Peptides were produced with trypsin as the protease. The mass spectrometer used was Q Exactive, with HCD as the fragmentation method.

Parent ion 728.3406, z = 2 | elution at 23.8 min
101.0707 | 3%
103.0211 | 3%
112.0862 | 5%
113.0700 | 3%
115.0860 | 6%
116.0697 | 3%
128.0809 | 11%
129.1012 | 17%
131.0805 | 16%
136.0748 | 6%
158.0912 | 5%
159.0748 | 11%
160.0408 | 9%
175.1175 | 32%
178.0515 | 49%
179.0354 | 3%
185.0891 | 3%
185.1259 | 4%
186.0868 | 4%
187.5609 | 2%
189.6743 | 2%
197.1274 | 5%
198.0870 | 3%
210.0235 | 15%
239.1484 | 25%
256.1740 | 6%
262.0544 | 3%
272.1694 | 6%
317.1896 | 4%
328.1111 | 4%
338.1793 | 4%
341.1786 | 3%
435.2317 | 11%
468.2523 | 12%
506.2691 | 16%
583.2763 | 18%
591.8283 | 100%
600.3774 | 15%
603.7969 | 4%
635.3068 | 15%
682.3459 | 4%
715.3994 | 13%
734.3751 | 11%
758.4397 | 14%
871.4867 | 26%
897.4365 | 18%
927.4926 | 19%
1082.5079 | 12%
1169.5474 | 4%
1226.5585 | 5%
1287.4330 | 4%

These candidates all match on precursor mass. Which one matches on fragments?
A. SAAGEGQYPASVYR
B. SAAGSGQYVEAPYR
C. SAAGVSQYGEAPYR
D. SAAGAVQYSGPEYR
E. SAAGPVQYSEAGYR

Answer: B (SAAGSGQYVEAPYR). How many b and y ions does each candidate match? 5 for A, 11 for B, 8 for C, 5 for D and 5 for E.

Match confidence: high
Interpreted peaks: imm(Q) at 101.0707; imm(R-NH3) at 112.0862; a2+ at 131.0805; imm(Y) at 136.0748; y1-NH3+ at 158.0912; b2+ at 159.0748; y1+ at 175.1175; y2+ at 338.1793; y3+ at 435.2317; y4+ at 506.2691; y5+ at 635.3068; y6+ at 734.3751; y7+ at 897.4365; y9+ at 1082.5079; y10+ at 1169.5474; y11+ at 1226.5585